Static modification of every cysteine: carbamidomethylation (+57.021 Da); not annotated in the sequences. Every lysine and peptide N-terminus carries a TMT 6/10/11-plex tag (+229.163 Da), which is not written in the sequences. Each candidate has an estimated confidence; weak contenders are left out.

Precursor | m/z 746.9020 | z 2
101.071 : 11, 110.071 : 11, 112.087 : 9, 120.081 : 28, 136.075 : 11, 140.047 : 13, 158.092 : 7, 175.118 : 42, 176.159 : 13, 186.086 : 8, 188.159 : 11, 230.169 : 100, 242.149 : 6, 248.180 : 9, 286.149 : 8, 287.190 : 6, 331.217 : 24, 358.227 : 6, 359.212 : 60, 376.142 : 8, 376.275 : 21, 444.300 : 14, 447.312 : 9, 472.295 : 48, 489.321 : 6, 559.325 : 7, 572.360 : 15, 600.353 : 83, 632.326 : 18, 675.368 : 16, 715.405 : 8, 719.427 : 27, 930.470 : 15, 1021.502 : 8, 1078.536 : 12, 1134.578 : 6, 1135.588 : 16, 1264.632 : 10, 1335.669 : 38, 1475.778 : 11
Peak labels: 101.071 = Imm-Q; 112.087 = Imm-R-NH3; 120.081 = Imm-F; 158.092 = y1-NH3; 175.118 = y1; 230.169 = tag ion; 286.149 = y2-NH3; 331.217 = a1; 359.212 = b1; 444.300 = a2; 472.295 = b2; 559.325 = b3; 930.470 = b7; 1021.502 = y9; 1134.578 = y10
Putative IDs:
- EISGEGQFLQR (confidence 0.99)
Elemental formula: C62[13C]4H106N17[15N]O21
Monoisotopic mass: 1491.7884 Da
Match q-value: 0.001
Species: Nematostella vectensis
Order not shown by the fragments: G4-Q7, F8-Q10

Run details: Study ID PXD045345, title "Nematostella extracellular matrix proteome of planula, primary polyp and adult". Sample organism: Nematostella vectensis. Recorded for this sample: material: decellularized mesoglea (extracellular matrix). The sample was digested using trypsin. Run on Q Exactive.